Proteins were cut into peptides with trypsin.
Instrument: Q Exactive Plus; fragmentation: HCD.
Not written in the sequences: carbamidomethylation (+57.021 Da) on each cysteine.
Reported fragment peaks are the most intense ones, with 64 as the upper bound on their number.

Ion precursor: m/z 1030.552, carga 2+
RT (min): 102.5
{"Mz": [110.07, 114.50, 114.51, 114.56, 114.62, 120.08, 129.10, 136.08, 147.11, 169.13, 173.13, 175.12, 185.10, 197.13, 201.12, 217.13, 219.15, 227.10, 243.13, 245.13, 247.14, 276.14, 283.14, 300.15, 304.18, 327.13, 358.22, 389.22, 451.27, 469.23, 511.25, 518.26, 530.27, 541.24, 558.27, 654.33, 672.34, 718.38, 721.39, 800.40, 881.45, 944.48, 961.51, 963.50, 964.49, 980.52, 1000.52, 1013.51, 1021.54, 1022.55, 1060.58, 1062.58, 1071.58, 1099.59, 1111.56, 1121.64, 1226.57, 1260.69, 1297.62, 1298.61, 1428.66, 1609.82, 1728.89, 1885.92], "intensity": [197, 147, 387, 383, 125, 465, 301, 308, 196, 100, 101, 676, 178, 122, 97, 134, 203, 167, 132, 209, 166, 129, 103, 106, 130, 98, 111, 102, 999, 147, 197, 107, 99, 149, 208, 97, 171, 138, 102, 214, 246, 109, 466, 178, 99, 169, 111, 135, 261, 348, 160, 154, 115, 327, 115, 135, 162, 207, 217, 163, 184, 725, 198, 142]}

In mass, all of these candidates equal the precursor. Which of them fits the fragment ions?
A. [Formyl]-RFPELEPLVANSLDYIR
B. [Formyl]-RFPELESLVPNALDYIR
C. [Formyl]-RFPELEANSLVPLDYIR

B
How many b and y ions match? 8 for A, 11 for B and 8 for C.

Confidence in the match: probable
Ions assigned: immonium F = 120.08; immonium Y = 136.08; VP-CO internal = 169.13; SL-CO internal = 173.13; y1 = 175.12; b1 = 185.10; VP internal = 197.13; SL internal = 201.12; FP-CO internal = 217.13; PE internal = 227.10; EL internal = 243.13; FP internal = 245.13; PNA internal = 283.14; ALD internal = 300.15; a2 = 304.18; y3 = 451.27; PELE internal = 469.23; PNALD internal = 511.25; a4 = 530.27; b4-NH3 = 541.24; b4 = 558.27; b5-NH3 = 654.33; b6 = 800.40; y8-NH3 = 944.48; y8 = 961.51; b8 = 1000.52; precursor-H2O++ = 1021.54; y9 = 1060.58; a9 = 1071.58; b9 = 1099.59; y11 = 1260.69; b14 = 1609.82